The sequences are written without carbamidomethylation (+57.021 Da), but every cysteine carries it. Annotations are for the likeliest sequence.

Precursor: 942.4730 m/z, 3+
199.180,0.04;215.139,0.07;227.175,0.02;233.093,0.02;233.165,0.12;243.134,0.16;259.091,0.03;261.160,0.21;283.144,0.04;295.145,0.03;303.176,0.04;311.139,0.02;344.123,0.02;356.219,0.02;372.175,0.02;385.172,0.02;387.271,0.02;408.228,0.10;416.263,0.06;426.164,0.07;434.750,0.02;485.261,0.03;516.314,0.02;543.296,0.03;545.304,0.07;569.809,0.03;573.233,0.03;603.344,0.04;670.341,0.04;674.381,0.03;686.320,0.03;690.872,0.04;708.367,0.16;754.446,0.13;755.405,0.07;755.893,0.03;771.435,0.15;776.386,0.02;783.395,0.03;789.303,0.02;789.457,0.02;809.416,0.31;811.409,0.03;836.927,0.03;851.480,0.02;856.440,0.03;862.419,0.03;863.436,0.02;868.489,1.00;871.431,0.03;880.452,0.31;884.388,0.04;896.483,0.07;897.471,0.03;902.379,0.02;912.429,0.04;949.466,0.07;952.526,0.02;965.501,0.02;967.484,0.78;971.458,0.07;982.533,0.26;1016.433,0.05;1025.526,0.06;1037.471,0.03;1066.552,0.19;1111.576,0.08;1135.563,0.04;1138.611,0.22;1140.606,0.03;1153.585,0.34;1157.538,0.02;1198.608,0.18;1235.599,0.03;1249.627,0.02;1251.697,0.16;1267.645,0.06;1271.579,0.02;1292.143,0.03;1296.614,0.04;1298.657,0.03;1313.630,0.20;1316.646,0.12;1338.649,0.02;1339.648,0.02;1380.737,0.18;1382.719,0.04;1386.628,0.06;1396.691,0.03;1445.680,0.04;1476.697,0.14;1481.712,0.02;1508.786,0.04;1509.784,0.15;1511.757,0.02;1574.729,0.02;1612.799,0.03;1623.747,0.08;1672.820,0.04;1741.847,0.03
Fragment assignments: 303.176 = y2 +QR; 416.263 = y3 +L; 545.304 = y4 +E; 708.367 = y5 +Y; 809.416 = y6 +T; 880.452 = y7 +A; 967.484 = y8 +S; 1066.552 = y9 +V; 1153.585 = y10 +S; 1316.646 = y11 +Y; 1445.680 = y12 +Q[Deamidated]; 1574.729 = y13 +E; 1235.599 = y21(2+); 1292.143 = y22(2+) +L; 243.134 = b2 +LE; 356.219 = b3 +L; 485.261 = b4 +E; 754.446 = b6 +LR; 1138.611 = b10; 569.809 = b10(2+); 1251.697 = b11 +I; 1380.737 = b12 +E; 690.872 = b12(2+); 1509.784 = b13 +Q[Deamidated]; 836.927 = b14(2+) +Y; 949.466 = y8-18; 871.431 = b15-18(2+); 215.139 = a2; 259.091 = int. EQ[Deamidated]; 372.175 = int. ELE; 385.172 = int. PTGE
Peptide matches:
* LELELRPTGEIEQ[Deamidated]YSVSATYELQR - 99%
PTMs: deamidation on Q13; Calculated monoisotopic mass: 2824.4131 Da; Error: -5.6 ppm; Explained intensity: 47%; Cleavages seen: 17 of 23; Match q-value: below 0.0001; From protein: Apolipoprotein B-100 (APOB, P04114); Taxon: Homo sapiens; Residues the ladder does not order: L1-E2, L5-R6, P7-E10, Q23-R24

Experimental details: Origin (species): Homo sapiens. Recorded for this sample: material: depleted plasma; treatment: adalimumab; clinical group: axial spondyloarthritis, non-responder. Protease used: trypsin. The instrument in this experiment was Q Exactive HF.